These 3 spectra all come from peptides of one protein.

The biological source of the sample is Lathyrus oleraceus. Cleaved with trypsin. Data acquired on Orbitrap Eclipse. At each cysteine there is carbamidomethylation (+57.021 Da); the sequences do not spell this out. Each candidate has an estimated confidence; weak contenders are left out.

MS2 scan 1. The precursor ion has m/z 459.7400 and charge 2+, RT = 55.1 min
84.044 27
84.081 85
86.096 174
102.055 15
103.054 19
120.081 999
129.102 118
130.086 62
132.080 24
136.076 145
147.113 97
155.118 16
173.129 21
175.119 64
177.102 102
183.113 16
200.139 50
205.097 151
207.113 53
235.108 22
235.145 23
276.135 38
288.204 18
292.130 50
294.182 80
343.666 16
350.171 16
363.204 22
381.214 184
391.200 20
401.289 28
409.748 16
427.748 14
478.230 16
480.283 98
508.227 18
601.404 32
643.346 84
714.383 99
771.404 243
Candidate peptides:
#1 FGAYVSFK, probability 99%
Peak labels:
120.08  imm(F)
771.40  y7
381.21  y3
205.10  b2
136.08  imm(Y)
129.10  y1-18
177.10  a2
714.38  y6
480.28  y4
147.11  y1
84.08  imm(K-17)
643.35  y5
294.18  y2
130.09  y1-17
207.11  int(AY-28)
292.13  int(GAY)
276.14  b3
235.11  int(AY)
363.20  y3-18
391.20  int(GAYV)
350.17  int(YVS)

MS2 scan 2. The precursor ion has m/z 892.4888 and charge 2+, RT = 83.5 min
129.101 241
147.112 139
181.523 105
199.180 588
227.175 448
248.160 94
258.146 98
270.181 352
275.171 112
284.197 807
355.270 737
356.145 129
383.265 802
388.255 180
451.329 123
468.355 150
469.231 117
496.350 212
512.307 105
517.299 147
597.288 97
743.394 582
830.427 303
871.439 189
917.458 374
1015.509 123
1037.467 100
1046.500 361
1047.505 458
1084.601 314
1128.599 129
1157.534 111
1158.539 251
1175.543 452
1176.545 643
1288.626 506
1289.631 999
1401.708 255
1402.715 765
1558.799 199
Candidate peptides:
#1 LLGVILEESSPEELQK, probability 99%
Peak labels:
284.20  b3
383.27  b4
355.27  a4
1176.55  y10 13C
199.18  a2
743.39  y6
1288.63  y11
1047.51  y9 13C
1175.54  y10
227.18  b2
917.46  y8
1046.50  y9
270.18  int(LGV)
830.43  y7
1401.71  y12
129.10  y1-18
496.35  b5
388.26  y3
468.36  a5
517.30  y4
147.11  y1
356.15  int(PEE)
469.23  int(PEEL)
275.17  y2
1157.53  y10-18
258.15  y2-17
597.29  int(PEELQ)

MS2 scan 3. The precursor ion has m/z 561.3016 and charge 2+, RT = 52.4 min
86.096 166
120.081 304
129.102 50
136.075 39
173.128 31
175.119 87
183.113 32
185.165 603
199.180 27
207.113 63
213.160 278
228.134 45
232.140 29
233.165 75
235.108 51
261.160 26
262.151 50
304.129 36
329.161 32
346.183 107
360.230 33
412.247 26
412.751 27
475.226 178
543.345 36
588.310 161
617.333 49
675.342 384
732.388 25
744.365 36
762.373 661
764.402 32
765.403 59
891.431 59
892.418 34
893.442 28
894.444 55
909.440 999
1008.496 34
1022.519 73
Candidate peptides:
#1 VLFSSIENGR, probability 99%
Peak labels:
909.44  y8
762.37  y7
185.17  a2
675.34  y6
120.08  imm(F)
213.16  b2
475.23  y4
86.10  imm(L/I)
588.31  y5
346.18  y3
175.12  y1
233.17  int(LF-28)
1022.52  y9
207.11  int(FS-28)
891.43  y8-18
235.11  int(FS)
744.37  y7-18
892.42  y8-17
360.23  b3
232.14  y2
261.16  int(LF)

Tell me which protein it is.
Peroxisome assembly protein 22 (KIW84_057376, A0A9D4X341, Pisum sativum).

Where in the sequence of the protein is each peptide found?
FGAYVSFK (21-28), LLGVILEESSPEELQK (140-155), VLFSSIENGR (211-220).

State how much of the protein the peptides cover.
The protein has 278 residues and they cover 34 of them (12%).